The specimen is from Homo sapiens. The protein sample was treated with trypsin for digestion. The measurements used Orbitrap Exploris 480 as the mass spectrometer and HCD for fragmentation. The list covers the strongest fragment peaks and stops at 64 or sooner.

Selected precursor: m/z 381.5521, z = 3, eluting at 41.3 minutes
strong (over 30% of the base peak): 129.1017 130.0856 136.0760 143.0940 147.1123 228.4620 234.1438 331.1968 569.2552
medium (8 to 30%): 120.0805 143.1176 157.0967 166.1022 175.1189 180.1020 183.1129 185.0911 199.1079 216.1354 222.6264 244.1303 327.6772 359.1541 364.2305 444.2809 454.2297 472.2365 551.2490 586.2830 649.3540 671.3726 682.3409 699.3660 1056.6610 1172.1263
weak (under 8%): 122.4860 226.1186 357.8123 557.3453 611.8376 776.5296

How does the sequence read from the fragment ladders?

The precursor is at m/z 381.5521, its charge is 3+, and its neutral mass is 1141.634 Da.

Stepping through the y ions from the C-terminus, beginning from water plus a proton (19.018):
y1 147.1123: +128.0945 = K
y2 234.1438: +87.0315 = S
y3 331.1968: +97.0530 = P
y4 444.2809: +113.0841 = L/I
Going from the last y ion to the whole peptide (MH+): 698.36 = a stretch of undetermined residues

b ladder, read from the N-terminal end, beginning with a proton (1.007):
b2 244.1303: +243.1230 = a gap, perhaps D + K, or R + S
b3 359.1541: +115.0238 = D
b4 472.2365: +113.0824 = L/I
b5 586.2830: +114.0465 = N
b6 699.3660: +113.0830 = L/I

Result: [243.1230 Da]DLNLLPSK, incomplete where a mass is shown. Leu and Ile weigh the same, so both are written L.

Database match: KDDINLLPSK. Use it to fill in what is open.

243.1230 Da is KD, whose residues add up to 243.122.
Whole peptide: calculated 1141.634 Da, measured 1141.634.

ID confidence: confident, 99%
Annotation: 129.10 y1-H2O; 130.09 y1-NH3; 147.11 y1; 157.10 y3-H2O^2+; 166.10 y3^2+; 185.09 int PS; 216.14 a2; 226.12 b2-H2O; 234.14 y2; 244.13 b2; 331.20 y3; 359.15 b3; 444.28 y4; 454.23 b4-H2O; 472.24 b4; 569.26 b5-NH3; 586.28 b5; 671.37 a6; 682.34 b6-NH3; 699.37 b6